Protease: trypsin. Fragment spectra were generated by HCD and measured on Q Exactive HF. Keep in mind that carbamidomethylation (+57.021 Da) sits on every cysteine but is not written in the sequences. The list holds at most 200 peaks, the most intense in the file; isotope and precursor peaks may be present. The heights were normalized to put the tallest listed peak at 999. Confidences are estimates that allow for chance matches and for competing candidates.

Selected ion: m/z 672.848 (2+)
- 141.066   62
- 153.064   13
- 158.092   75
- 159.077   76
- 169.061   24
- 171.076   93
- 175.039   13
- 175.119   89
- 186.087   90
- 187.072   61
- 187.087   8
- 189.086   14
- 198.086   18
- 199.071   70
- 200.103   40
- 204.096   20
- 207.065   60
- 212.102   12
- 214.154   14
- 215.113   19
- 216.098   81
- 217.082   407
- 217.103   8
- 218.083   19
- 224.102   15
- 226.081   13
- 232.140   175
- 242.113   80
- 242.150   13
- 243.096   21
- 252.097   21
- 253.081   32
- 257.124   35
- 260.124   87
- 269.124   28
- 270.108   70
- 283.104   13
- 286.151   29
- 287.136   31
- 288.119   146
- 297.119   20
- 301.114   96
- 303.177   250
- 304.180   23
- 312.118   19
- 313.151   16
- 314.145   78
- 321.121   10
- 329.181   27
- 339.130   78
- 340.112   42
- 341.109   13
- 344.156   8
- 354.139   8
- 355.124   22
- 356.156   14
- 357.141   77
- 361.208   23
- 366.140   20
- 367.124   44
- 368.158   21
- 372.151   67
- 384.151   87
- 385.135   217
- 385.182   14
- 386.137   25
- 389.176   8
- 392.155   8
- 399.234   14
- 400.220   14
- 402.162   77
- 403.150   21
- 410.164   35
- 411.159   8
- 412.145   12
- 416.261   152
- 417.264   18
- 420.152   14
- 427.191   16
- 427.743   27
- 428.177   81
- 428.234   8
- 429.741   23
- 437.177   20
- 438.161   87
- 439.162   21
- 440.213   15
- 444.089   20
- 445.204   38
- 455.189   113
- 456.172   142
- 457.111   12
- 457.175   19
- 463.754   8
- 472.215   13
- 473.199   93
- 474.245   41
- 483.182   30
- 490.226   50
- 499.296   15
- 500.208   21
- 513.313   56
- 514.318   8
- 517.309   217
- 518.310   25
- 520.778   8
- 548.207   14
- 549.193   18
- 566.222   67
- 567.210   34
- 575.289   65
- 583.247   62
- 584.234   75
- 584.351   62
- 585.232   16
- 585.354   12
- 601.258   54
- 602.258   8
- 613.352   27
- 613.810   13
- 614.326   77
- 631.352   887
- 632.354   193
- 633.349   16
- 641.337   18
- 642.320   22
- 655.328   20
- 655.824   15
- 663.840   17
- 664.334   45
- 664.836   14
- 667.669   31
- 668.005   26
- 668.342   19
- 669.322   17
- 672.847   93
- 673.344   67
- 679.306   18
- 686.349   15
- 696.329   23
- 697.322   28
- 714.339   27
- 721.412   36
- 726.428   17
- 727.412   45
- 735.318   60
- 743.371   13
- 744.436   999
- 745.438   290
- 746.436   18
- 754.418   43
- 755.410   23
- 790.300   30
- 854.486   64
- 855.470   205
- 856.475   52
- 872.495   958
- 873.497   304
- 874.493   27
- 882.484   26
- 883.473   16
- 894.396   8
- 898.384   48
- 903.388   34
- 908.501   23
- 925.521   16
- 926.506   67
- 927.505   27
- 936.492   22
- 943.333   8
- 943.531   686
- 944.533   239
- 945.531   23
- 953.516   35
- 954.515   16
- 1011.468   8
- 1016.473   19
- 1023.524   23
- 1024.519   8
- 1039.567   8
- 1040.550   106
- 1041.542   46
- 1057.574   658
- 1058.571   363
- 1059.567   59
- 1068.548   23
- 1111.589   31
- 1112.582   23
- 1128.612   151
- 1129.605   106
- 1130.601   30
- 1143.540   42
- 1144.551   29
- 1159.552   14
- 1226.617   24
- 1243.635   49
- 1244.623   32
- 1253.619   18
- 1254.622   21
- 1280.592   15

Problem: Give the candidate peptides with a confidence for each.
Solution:
1. TN(deam)ANAQINTLAGR (99%)

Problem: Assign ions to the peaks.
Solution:
158.092: y1-NH3
159.077: int(N(deam)A-CO)
175.119: y1
186.087: int(AN)
187.072: int(N(deam)A)
189.086: a2
198.086: int(NT-H2O)
199.071: b2-H2O
200.103: int(AQ)
214.154: int(QI-CO)
215.113: y2-NH3
216.098: int(NT)
217.082: b2
217.103: int(NT) M+1
218.083: b2 M+1
232.140: y2
242.150: int(QI)
257.124: int(ANA)
260.124: a3
270.108: b3-H2O
286.151: y3-NH3
288.119: b3
301.114: int(N(deam)AN)
303.177: y3
304.180: y3 M+1
314.145: int(NAQ)
329.181: int(INT)
372.151: int(N(deam)ANA)
384.151: b4-H2O
385.135: b4-NH3
385.182: int(ANAQ)
386.137: b4-NH3 M+1
399.234: y4-NH3
400.220: int(NTLA)
402.162: b4
416.261: y4
417.264: y4 M+1
427.743: y8-H2O++
428.234: y8-NH3++
445.204: a5
455.189: b5-H2O
456.172: b5-NH3
457.175: b5-NH3 M+1
463.754: y9-NH3++
473.199: b5
499.296: y5-H2O
517.309: y5
518.310: y5 M+1
520.778: y10-NH3++
583.247: b6-H2O
584.234: b6-NH3
585.232: b6-NH3 M+1
601.258: b6
602.258: b6 M+1
613.810: y12-NH3++
614.326: y6-NH3
631.352: y6
632.354: y6 M+1
663.840: parent-H2O++
664.334: parent-NH3++
664.836: parent-NH3++ M+1
672.847: parent++
673.344: parent++ M+1
686.349: a7
696.329: b7-H2O
714.339: b7
726.428: y7-H2O
727.412: y7-NH3
744.436: y7
745.438: y7 M+1
746.436: y7 M+2
854.486: y8-H2O
855.470: y8-NH3
856.475: y8-NH3 M+1
872.495: y8
873.497: y8 M+1
925.521: y9-H2O
926.506: y9-NH3
927.505: y9-NH3 M+1
943.531: y9
944.533: y9 M+1
945.531: y9 M+2
1039.567: y10-H2O
1040.550: y10-NH3
1057.574: y10
1058.571: y10 M+1
1059.567: y10 M+2
1111.589: y11-NH3
1128.612: y11
1226.617: y12-NH3
1243.635: y12

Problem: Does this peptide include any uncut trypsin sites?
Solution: It has none.

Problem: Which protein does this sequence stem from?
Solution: 12S seed storage protein CRA1 (CRA1, P15455), residues 408 to 420; number of other genes with the same peptide: 5.

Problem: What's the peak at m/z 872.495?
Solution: m/z 872.495 is identified as y8, representing the last 8 residues (QINTLAGR), charge 1+.

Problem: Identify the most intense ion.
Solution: The peak at m/z 744.436 is y7: the last 7 residues (INTLAGR), charge 1+.